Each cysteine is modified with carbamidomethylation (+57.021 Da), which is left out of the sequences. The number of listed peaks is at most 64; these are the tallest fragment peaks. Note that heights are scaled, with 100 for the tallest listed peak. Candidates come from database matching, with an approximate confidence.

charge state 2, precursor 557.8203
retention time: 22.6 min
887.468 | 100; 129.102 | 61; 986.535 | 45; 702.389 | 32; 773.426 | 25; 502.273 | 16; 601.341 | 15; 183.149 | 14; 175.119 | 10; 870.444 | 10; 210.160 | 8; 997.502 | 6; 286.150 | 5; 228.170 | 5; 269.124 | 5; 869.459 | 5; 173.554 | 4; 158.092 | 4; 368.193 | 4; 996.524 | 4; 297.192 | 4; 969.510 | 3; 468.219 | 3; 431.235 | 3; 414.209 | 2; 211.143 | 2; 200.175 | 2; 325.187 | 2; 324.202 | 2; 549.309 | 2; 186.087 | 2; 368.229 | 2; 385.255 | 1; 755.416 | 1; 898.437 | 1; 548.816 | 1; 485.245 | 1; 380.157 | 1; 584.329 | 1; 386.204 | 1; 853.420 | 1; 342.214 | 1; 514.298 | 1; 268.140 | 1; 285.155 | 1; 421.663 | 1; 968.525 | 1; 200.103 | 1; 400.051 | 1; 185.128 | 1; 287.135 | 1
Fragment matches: y1+ +R 175.119, y3+ +QQ 431.235, y4+ +A 502.273, y5+ +V 601.341, y6+ +T 702.389, y7+ +A 773.426, y8+ +N 887.468, y9+ +V 986.535, b2+ +KV 228.170, b3+ +N 342.214, b5+ +AT 514.298, y1-NH3+ 158.092, y2-NH3+ 286.150, y3-NH3+ 414.209, y4-NH3+ 485.245, y7-H2O+ 755.416, y8-H2O+ 869.459, y8-NH3+ 870.444, y9-H2O+ 968.525, y9-NH3+ 969.510, b2-H2O+ 210.160, b2-NH3+ 211.143, b3-H2O+ 324.202, b3-NH3+ 325.187, a2+ 200.175, p-H2O++ 548.816, p-NH3++ 549.309, internal NA 186.087, internal AQ 200.103, internal NAT-H2O 269.124, internal VNA 285.155, internal NAT 287.135, internal VNAT 386.204
Call: KVNATVAQQR [0.99]
PTMs: none; Molecular formula: C46H83N17O15; Precursor mass error: +0.5 ppm; Intensity explained: 74%; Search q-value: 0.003; Order taken from the database: none

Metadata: Digestion: trypsin. The instrument in this experiment was Orbitrap Fusion.